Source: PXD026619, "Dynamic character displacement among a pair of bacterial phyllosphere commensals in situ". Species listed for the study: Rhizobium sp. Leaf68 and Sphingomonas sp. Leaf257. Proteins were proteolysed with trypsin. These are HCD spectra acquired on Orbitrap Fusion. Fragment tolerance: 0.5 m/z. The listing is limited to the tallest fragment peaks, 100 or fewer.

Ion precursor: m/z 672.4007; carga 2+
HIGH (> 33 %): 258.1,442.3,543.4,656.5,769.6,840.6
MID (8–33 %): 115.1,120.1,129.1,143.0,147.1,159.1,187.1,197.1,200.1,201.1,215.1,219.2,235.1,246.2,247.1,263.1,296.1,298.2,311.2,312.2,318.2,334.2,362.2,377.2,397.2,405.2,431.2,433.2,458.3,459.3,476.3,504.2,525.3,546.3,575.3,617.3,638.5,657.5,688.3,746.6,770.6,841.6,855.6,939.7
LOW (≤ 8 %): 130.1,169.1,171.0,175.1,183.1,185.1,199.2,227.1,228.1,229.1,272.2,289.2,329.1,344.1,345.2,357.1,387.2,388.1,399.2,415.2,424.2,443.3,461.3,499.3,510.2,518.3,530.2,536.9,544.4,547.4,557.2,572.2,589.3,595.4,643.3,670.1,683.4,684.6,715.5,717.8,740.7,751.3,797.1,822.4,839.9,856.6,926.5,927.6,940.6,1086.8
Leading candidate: AADFVALLTPVVK
Certainty: very strong
Elemental formula: C64H106N14O17; Monoisotopic mass: 1342.7860 Da; Precursor error: +0.6 ppm; Bonds covered: 10 of 12; Neutral mass: 1342.787 Da; Residues the ladder does not order: P10-V11
Peaks accounted for: 442.3 is y4, 840.6 is y8, 258.1 is b3, 543.4 is y5, 656.5 is y6, 769.6 is y7, 377.2 is a4, 939.7 is y9, 405.2 is b4, 841.6 is y8 isotope, 504.2 is b5, 120.1 is imm. F, 476.3 is a5, 143.0 is b2, 246.2 is y2, 770.6 is y7 isotope, 575.3 is b6, 115.1 is a2, 525.3 is y5-H2O, 147.1 is y1, 129.1 is y1-H2O, 638.5 is y6-H2O, 657.5 is y6 isotope, 688.3 is b7, 387.2 is b4-H2O, 443.3 is y4 isotope, 940.6 is y9 isotope, 544.4 is y5 isotope, 424.2 is y4-H2O, 1086.8 is y10, 557.2 is b6-H2O